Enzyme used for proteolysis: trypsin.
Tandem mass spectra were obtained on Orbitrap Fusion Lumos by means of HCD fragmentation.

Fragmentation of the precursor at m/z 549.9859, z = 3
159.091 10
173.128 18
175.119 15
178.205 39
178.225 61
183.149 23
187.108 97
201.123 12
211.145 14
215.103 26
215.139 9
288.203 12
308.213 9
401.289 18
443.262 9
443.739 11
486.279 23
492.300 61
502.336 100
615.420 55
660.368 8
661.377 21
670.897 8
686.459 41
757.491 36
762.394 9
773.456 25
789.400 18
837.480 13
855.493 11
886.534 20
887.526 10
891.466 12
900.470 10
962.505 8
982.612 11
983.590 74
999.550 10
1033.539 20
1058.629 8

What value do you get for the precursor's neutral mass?
First m/z − 1.00728, then × 3: 1646.936 Da.

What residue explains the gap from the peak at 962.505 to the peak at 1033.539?
Delta = 71.034; match: alanine (A) (residue mass 71.037).

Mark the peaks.
| m/z | ion |
|---|---|
| 175.12 | y1 +R |
| 288.20 | y2 +L |
| 401.29 | y3 +I |
| 502.34 | y4 +T |
| 615.42 | y5 +I |
| 308.21 | y5^2+ |
| 686.46 | y6 +A |
| 757.49 | y7 +A |
| 886.53 | y8 +E |
| 1058.63 | y10 +AT |
| 201.12 | b2 +SL |
| 443.26 | b3 +K(gg) |
| 661.38 | b5 +FA |
| 891.47 | b7 +TE |
| 962.51 | b8 +A |
| 1033.54 | b9 +A |
| 173.13 | a2 |
| 215.14 | int IT |

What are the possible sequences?
- SLK(gg)FATEAAITILR (0.99)

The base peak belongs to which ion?
The peak at m/z 502.336 is assigned to y4, which represents the last 4 residues (TILR), charge 1+.